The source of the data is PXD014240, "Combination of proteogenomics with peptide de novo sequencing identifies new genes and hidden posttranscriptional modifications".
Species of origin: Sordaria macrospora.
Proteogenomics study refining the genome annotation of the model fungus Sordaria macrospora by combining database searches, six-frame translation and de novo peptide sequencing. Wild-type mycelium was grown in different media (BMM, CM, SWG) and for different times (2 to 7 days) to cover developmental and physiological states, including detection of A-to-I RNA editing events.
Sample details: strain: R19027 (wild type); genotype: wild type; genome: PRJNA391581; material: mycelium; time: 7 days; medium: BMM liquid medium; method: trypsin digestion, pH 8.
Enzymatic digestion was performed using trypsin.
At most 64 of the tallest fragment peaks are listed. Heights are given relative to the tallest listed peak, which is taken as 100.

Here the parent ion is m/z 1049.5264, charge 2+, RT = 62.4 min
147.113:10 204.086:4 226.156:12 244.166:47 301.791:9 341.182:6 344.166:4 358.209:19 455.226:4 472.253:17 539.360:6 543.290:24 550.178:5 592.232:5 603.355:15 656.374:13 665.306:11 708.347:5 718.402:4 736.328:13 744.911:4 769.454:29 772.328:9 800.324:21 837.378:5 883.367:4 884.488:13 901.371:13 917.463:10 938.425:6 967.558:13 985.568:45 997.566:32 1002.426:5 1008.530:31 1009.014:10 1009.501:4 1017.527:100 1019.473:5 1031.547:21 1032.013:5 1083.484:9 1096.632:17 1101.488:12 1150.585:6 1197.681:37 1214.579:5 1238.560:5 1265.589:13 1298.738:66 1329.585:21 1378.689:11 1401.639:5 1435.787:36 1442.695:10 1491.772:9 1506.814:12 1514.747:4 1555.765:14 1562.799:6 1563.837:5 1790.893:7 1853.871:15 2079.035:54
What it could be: {"ISM(ox)EDAHTTVLDLLANNPK": "99%"}
PTMs: oxidation on M3 | Elemental formula: C89H148N24O32S | Precursor mass error: -1.4 ppm | Matched intensity: 70% | Bond coverage: 14 of 18 | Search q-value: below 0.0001 | Protein match: Protein phosphatase 2C homolog 2 (SMACR_06516, A0A8S8ZGC1) | Residues: 34-52 | Protein's organism: Sordaria macrospora | Residues whose order the peaks leave open: I1-D5
Assigned peaks: y1 (147.113), y2-H2O (226.156), y2 (244.166), y3-NH3 (341.182), y3 (358.209), y4-NH3 (455.226), y4 (472.253), y5 (543.290), b5 (592.232), y6 (656.374), b12++ (665.306), y13++ (718.402), b7-CH4SO (736.328), y14-H2O++ (744.911), y7 (769.454), a7 (772.328), b7 (800.324), b8-CH4SO (837.378), b8-H2O (883.367), y8 (884.488), b8 (901.371), b9-CH4SO (938.425), y9 (997.566), b9 (1002.426), precursor-CH4SO++ (1017.527), b10-H2O (1083.484), y10 (1096.632), b10 (1101.488), y11 (1197.681), b11 (1214.579), y12 (1298.738), b12 (1329.585), b13-CH4SO (1378.689), y13 (1435.787), b13 (1442.695), b14-CH4SO (1491.772), y14 (1506.814), b14 (1555.765), b15-CH4SO (1562.799), b17-CH4SO (1790.893)